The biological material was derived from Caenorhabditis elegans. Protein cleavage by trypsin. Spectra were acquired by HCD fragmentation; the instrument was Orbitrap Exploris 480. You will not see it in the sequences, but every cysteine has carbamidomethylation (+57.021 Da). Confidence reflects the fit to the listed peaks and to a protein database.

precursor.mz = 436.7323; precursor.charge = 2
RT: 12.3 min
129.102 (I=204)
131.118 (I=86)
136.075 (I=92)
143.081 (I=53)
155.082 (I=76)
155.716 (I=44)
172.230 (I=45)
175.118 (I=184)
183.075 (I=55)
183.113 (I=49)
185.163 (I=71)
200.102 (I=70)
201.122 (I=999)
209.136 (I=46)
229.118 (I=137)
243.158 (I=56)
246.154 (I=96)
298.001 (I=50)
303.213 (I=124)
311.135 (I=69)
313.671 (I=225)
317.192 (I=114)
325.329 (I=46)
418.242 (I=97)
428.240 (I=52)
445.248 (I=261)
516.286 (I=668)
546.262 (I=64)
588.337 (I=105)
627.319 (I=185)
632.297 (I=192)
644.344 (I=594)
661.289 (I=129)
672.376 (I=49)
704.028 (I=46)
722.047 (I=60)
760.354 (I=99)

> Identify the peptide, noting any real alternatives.
DLQAQAAR
Confidence: 99%

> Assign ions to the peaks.
175.118,y1
246.154,y2
317.192,y3
445.248,y4
516.286,y5
644.344,y6
229.118,b2
201.122,a2
143.081,int. AA
200.102,int. QA